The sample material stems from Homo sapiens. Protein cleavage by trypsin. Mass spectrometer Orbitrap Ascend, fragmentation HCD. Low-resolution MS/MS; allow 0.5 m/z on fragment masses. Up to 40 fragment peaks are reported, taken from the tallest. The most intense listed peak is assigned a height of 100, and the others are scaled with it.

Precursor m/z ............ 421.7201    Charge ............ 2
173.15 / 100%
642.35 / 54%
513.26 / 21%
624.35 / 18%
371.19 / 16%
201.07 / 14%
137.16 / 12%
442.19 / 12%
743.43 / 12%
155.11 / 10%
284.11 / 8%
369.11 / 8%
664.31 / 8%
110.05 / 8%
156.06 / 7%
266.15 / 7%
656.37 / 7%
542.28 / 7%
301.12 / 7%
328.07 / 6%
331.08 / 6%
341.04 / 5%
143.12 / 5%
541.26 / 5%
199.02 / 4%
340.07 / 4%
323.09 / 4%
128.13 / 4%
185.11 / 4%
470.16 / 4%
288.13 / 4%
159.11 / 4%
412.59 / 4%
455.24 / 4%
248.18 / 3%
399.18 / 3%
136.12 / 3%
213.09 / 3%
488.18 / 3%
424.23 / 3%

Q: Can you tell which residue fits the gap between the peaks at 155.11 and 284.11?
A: Measured gap 129.00 versus residue mass 129.04: a match to glutamate (E).

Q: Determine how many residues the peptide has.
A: Length: 8 residues.

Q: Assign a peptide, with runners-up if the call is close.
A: SLEAASEK(+8) 0.99

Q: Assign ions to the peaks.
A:
173.15: a2
642.35: y6
513.26: y5
624.35: y6-H2O
371.19: y3
201.07: b2
137.16: y1-H2O
442.19: y4
155.11: y1
284.11: y2
369.11: y7-H2O++
266.15: y2-H2O
541.26: b6-H2O
424.23: y4-H2O

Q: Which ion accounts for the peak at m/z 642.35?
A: It is y6 at m/z 642.35: the last 6 residues (EAASEK), charge 1+.

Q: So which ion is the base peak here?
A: The annotation at m/z 173.15 is a2, which stands for the first 2 residues (SL), charge 1+, minus CO.

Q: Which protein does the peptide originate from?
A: Tropomyosin alpha-4 chain (TPM4, P67936), residues 170 to 177.